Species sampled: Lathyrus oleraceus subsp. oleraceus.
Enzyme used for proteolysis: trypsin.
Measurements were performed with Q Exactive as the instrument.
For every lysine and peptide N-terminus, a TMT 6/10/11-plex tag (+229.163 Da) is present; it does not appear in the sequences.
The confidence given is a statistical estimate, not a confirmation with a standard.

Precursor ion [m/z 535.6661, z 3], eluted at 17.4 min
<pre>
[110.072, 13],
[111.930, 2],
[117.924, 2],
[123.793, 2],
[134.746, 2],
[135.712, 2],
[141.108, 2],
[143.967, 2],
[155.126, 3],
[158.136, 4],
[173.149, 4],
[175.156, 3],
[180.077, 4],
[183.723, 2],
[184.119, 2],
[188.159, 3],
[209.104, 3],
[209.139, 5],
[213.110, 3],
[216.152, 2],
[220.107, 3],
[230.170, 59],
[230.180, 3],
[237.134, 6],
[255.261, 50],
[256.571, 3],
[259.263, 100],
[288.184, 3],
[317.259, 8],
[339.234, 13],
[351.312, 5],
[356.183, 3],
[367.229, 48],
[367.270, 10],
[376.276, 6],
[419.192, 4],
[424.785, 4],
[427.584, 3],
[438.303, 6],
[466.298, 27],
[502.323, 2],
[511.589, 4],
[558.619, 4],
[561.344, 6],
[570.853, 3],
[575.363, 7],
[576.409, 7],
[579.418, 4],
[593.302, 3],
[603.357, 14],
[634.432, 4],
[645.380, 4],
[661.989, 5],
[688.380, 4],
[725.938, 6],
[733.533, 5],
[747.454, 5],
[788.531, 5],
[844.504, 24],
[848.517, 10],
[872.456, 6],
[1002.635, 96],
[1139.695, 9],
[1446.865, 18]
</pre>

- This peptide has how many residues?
  Length: 8 residues.

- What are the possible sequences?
  - HVHPGDKK: 99%

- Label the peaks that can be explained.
  1002.635 y5; 230.170 intact tag; 367.229 b1; 466.298 b2; 603.357 b3; 339.234 a1; 110.072 immonium H; 367.270 y2++; 1139.695 y6; 575.363 a3; 438.303 a2; 561.344 y6-H2O++; 872.456 b6; 237.134 internal VH; 376.276 y1; 209.139 internal VH-CO; 733.533 y2; 424.785 y3++; 184.119 b1++

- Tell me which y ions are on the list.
  y1, y2, y3, y5 and y6.

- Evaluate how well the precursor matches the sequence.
  The mass error is -0.1 ppm, as the calculated m/z is 535.6662.